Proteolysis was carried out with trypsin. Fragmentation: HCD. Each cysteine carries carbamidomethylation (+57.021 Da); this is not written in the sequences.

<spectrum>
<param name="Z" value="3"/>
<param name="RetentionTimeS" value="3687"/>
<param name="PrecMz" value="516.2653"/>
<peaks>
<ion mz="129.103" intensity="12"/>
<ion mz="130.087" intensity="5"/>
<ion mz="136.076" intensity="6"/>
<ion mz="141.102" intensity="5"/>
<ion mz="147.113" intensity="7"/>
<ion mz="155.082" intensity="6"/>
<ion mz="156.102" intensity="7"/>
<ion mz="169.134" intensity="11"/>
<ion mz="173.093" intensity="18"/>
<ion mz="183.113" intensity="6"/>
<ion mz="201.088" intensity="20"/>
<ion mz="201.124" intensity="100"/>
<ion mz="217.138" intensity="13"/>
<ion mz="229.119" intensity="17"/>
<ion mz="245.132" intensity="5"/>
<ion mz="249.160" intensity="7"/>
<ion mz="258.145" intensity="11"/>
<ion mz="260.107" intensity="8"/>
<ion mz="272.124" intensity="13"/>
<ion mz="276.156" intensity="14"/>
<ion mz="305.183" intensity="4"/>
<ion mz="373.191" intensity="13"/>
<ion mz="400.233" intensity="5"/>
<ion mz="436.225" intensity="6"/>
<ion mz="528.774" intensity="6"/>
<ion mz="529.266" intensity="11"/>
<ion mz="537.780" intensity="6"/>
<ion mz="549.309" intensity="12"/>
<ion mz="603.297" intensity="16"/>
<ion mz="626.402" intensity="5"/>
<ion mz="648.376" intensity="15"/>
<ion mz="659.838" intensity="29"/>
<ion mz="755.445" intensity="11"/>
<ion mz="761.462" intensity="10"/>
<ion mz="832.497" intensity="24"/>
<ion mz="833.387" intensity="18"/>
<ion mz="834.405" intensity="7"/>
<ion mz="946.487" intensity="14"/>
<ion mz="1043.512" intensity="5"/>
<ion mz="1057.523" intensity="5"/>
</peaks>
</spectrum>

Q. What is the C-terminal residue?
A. Lysine [K].

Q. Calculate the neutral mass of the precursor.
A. By the relation M = (m/z − 1.00728) × 3, M is 1545.774 Da.

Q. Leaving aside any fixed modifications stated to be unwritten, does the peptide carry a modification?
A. No, nothing to report.

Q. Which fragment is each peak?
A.
m/z 147.113: y1
m/z 276.156: y2
m/z 946.487: y8
m/z 537.780: y9++
m/z 603.297: y10++
m/z 659.838: y11++
m/z 229.119: b2
m/z 129.103: y1-H2O
m/z 130.087: y1-NH3
m/z 258.145: y2-H2O
m/z 1057.523: y9-NH3
m/z 528.774: y9-H2O++
m/z 529.266: y9-NH3++
m/z 201.124: a2
m/z 217.138: int. LM-CO
m/z 245.132: int. LM
m/z 260.107: int. MQ
m/z 373.191: int. LMQ

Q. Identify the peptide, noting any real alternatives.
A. DILMQIGKQEDEK - confident

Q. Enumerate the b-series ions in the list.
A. b2.

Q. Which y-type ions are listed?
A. y1, y2, y8, y9, y10 and y11.

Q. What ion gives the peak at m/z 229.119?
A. Ion b2 is the peak at m/z 229.119: the first 2 residues (DI), charge 1+.

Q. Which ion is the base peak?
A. Peak at m/z 201.124, assigned a2: the first 2 residues (DI), charge 1+, minus CO.